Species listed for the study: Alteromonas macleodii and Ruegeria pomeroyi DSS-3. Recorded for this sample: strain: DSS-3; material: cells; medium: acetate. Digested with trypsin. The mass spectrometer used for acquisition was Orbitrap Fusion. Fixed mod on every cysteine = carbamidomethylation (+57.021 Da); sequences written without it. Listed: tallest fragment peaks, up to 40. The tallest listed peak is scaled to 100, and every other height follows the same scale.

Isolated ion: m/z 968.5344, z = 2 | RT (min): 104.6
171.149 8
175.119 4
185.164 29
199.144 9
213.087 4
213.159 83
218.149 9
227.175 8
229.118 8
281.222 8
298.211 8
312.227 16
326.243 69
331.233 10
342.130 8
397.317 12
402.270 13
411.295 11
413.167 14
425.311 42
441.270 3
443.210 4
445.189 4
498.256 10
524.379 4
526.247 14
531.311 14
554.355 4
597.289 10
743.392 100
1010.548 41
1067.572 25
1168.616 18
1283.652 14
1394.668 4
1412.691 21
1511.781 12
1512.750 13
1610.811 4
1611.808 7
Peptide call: VLIVVEDTGPGIPDEALAK
Match confidence: almost certain
Modified residues: none; Error: -1.1 ppm; Intensity explained: 90%; Bond coverage: 13 of 18; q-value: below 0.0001; Organism: Ruegeria pomeroyi; Measured neutral mass: 1935.054 Da; Order not shown by the fragments: V1-L2, P10-I12, P13-D14, A18-K19
What each peak is:
171.149 → int. VV-CO
185.164 → a2
199.144 → int. VV
213.087 → int. PD
213.159 → b2
218.149 → y2
227.175 → int. LI
229.118 → int. VE
312.227 → int. IVV
326.243 → b3
331.233 → y3
342.130 → int. PDE
397.317 → a4
402.270 → y4
413.167 → int. PDEA
425.311 → b4
441.270 → int. IVVE
443.210 → int. VVED
445.189 → int. VEDT
524.379 → b5
526.247 → int. PDEAL
531.311 → y5
597.289 → int. PDEALA
743.392 → y7
1010.548 → y10
1067.572 → y11
1168.616 → y12
1283.652 → y13
1394.668 → y14-H2O
1412.691 → y14
1610.811 → y16
1611.808 → y16 isotope